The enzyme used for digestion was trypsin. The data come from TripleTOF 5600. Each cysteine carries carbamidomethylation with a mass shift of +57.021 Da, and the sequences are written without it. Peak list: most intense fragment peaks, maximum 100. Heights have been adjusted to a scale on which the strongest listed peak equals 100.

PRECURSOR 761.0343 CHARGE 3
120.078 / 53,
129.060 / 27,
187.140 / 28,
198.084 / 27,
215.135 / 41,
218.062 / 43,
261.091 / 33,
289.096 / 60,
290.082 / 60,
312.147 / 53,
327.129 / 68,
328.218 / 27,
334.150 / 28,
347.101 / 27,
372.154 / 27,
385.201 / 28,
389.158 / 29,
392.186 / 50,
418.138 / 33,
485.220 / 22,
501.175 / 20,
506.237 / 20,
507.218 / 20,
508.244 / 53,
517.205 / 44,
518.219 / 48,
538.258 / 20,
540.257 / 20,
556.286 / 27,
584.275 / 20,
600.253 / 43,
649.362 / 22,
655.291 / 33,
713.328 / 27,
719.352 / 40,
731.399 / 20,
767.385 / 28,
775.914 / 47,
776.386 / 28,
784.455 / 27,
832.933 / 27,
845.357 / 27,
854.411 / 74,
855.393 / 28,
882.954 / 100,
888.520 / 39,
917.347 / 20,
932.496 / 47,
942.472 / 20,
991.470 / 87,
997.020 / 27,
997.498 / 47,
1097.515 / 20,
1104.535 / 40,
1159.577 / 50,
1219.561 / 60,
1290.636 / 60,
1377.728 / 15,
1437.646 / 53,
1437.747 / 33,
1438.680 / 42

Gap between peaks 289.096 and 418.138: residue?
Gap: 129.042 | Match: glutamate (E) | Residue mass: 129.043

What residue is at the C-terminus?
K (lysine).

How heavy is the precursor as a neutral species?
Result 2280.081 Da; calc: (m/z − 1.00728) × 3.

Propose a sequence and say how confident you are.
#1 AGCEVTILFADLHAYLDNMK, 99%

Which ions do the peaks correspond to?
{"imm(F)": 120.078, "b3": 289.096, "int(GCE)": 347.101, "y6^2+": 392.186, "b4": 418.138, "y4": 507.218, "b5": 517.205, "b6-H2O": 600.253, "b7-H2O": 713.328, "y12^2+": 719.352, "y13-NH3^2+": 767.385, "y7": 854.411, "y15^2+": 882.954, "y16^2+": 932.496, "y8": 991.470, "y17^2+": 997.020, "y9": 1104.535, "y10": 1219.561, "b12": 1290.636}

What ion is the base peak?
What appears at m/z 882.954 is y15^2+, namely the last 15 residues (TILFADLHAYLDNMK), charge 2+.